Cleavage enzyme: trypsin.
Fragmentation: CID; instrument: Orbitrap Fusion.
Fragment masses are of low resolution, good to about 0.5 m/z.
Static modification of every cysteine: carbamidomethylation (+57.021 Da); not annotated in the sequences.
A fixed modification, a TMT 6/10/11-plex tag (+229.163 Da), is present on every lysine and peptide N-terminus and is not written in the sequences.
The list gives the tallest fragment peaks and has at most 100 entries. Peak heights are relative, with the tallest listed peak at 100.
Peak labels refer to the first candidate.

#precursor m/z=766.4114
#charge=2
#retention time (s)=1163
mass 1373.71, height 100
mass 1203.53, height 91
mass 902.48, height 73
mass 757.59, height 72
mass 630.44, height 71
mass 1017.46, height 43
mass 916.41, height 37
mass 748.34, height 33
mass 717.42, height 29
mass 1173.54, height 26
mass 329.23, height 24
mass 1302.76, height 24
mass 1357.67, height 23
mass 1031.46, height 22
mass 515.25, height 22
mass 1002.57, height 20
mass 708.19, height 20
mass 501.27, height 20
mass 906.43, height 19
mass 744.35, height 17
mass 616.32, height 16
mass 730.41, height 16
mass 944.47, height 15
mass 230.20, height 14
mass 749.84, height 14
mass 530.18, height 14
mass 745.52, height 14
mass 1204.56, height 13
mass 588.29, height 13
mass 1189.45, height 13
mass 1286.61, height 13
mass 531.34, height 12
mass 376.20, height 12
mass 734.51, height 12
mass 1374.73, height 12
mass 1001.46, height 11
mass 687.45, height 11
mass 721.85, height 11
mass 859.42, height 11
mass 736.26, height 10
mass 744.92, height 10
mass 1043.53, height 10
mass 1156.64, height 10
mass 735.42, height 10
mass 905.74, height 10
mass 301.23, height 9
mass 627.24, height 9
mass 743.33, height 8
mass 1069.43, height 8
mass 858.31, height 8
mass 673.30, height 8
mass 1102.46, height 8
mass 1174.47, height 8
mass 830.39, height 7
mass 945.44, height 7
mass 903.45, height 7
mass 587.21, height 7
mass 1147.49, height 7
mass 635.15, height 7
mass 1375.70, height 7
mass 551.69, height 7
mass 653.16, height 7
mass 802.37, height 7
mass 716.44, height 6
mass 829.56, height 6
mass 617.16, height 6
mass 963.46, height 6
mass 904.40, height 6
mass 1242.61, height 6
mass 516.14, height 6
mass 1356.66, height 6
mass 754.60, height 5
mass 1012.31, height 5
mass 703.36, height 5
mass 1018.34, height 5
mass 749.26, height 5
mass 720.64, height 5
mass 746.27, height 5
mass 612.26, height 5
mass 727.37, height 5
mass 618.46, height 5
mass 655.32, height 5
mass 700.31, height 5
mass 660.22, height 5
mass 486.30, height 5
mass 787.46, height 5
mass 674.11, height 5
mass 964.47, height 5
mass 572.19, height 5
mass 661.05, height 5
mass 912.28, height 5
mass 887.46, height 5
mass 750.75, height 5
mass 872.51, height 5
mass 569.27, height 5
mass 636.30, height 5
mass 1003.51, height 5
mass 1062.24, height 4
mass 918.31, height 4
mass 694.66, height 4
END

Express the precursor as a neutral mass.
The calculation (m/z − 1.00728) × 2 returns 1530.808 Da.

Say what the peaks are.
501.27: y5 | 630.44: y6 | 802.37: y8 | 859.42: y9 | 916.41: y10 | 1017.46: y11 | 1203.53: y12 | 329.23: b1 | 515.25: b2 | 616.32: b3 | 673.30: b4 | 730.41: b5 | 787.46: b6 | 902.48: b7 | 1031.46: b8 | 1102.46: b9 | 1173.54: b10 | 1286.61: b11 | 1357.67: b12 | 612.26: y6-H2O | 727.37: y7-H2O | 655.32: b4-H2O | 301.23: a1 | 588.29: a3 | 757.59: precursor-H2O^2+ | 516.14: b2 13C | 617.16: b3 13C | 903.45: b7 13C | 1018.34: y11 13C | 1174.47: b10 13C | 1204.56: y12 13C

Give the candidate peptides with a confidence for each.
VWTGGGDEAALAR [0.99]

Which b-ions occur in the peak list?
b1, b2, b3, b4, b5, b6, b7, b8, b9, b10, b11 and b12.